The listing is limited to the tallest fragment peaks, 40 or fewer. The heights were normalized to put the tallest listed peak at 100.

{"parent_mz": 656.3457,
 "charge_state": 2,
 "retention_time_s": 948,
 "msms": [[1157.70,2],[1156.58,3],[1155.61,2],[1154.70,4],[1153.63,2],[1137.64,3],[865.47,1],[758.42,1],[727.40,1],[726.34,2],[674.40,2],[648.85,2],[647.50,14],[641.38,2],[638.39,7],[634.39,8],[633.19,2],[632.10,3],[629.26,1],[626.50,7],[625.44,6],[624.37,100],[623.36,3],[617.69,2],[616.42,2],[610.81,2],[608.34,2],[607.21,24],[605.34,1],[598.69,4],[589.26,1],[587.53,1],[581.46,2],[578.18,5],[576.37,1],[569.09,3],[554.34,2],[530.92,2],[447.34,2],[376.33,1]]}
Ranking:
- [TMT6plex]-TEEM[Oxidation]EAK[TMT6plex] - highly likely
Modified residues: a TMT 6/10/11-plex tag on the N-terminus, oxidation on M4 and a TMT 6/10/11-plex tag on K7 | Monoisotopic mass: 1310.6794 Da | Mass error: -1.9 ppm | Share of listed intensity explained: 6% | Bonds covered: 0 of 6 | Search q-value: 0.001 | Protein: Proliferation marker protein Ki-67 (Mki67, E9PVX6)
Fragment assignments:
parent-H2O++	647.50

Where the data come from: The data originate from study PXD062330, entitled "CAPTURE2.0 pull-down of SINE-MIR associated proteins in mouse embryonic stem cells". Source species: Mus musculus. Conditions of this sample: strain: embryonic stem cells; material: cells; extract: CAPTURE2.0 biotin pull-down (biotinylated dCas9 with MIR-targeting sgRNAs). Digestion enzyme: trypsin. Mass spectrometer: Orbitrap Eclipse. Fragmentation method: CID. MS2 resolution: low (0.5 m/z tolerance).